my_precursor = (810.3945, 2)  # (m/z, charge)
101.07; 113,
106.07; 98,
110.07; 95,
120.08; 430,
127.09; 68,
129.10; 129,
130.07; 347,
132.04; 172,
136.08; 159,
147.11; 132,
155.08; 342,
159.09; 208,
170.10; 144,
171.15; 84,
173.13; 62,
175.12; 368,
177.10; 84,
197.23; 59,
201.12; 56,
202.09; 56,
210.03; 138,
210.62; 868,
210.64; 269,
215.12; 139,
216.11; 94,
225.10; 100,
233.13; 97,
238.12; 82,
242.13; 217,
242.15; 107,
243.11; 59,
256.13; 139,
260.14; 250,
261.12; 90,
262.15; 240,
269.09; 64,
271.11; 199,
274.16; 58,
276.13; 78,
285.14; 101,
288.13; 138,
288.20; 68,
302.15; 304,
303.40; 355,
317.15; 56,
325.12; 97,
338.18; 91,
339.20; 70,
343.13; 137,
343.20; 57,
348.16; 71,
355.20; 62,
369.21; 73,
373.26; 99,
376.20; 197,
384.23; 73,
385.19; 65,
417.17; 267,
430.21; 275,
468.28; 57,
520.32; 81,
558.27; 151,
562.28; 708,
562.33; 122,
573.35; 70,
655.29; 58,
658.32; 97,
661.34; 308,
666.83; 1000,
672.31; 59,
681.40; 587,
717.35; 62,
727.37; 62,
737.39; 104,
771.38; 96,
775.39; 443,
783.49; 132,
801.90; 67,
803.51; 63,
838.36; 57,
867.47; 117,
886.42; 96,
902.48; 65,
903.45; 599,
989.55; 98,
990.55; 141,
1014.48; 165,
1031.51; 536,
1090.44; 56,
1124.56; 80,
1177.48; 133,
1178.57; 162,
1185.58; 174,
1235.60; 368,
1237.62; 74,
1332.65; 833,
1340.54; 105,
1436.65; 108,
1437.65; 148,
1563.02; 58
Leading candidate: WTPGFQQNVWNSR
Match probability: 99%
Could also be: none found
Chemical formula: C74H102N22O20; Theoretical neutral mass: 1618.7641 Da; Error: +6.4 ppm; Explained intensity: 50%; Bonds covered: 12 of 12; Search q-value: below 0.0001
Ion assignments: 101.07 imm Q | 120.08 imm F | 127.09 int PG-CO | 155.08 int PG | 159.09 imm W | 175.12 y1 | 238.12 int TPG-H2O | 256.13 int TPG | 260.14 a2 | 262.15 y2 | 276.13 int FQ | 288.13 b2 | 302.15 int PGF | 376.20 y3 | 385.19 b3 | 430.21 int PGFQ | 558.27 int PGFQQ | 562.28 y4 | 658.32 y11-NH3++ | 661.34 y5 | 666.83 y11++ | 672.31 int PGFQQN | 717.35 y12++ | 775.39 y6 | 886.42 y7-NH3 | 903.45 y7 | 1014.48 y8-NH3 | 1031.51 y8 | 1178.57 y9 | 1235.60 y10 | 1332.65 y11

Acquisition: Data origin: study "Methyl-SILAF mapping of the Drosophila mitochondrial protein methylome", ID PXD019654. The biological source of the sample is Drosophila melanogaster. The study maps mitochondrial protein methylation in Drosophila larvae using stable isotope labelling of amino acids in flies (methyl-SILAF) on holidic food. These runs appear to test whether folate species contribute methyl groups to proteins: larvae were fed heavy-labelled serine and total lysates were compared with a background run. The peptides result from digestion with trypsin. Which fragmentation method? HCD.